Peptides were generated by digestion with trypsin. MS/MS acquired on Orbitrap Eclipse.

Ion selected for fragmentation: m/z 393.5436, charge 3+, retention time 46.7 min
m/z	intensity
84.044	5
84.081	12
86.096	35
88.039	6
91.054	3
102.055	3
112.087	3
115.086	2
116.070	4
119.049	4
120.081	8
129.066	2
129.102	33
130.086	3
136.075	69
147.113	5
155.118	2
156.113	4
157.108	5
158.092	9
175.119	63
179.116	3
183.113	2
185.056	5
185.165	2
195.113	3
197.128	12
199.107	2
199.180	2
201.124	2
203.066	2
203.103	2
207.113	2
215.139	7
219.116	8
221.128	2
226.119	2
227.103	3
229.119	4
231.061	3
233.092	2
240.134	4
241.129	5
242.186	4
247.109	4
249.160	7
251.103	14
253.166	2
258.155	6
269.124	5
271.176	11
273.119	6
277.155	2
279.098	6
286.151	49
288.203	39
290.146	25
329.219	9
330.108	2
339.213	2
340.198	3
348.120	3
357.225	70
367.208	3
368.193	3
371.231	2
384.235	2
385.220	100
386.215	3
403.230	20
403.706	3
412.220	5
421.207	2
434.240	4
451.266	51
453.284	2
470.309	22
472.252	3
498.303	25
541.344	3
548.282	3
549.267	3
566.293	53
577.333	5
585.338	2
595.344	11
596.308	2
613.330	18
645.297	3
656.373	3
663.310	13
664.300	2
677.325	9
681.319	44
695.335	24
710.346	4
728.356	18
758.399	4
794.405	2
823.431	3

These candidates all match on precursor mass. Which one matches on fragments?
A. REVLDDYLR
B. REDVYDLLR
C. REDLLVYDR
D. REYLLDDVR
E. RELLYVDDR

Candidate A, REVLDDYLR. Matched b and y ions per candidate: 11 for A, 5 for B, 3 for C, 3 for D and 3 for E.

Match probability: 99%
Annotated peaks: E-18 immonium 84.044, L/I immonium 86.096, D immonium 88.039, E immonium 102.055, R-17 immonium 112.087, Y immonium 136.075, y1-18 157.108, y1-17 158.092, y1 175.119, int. EV-28 201.124, int. DD-28 203.066, int. EV 229.119, int. DD 231.061, int. YL-28 249.160, int. DY-28 251.103, a2 258.155, b2-17 269.124, y2-17 271.176, int. YL 277.155, int. DY 279.098, b2 286.151, y2 288.203, a3 357.225, b3-18 367.208, b3-17 368.193, b3 385.220, y3-17 434.240, y3 451.266, a4 470.309, b4 498.303, y4-18 548.282, y4-17 549.267, y4 566.293, a5 585.338, b5-17 596.308, b5 613.330, y5-18 663.310, y5-17 664.300, y5 681.319, b6-18 710.346, b6 728.356, y6 794.405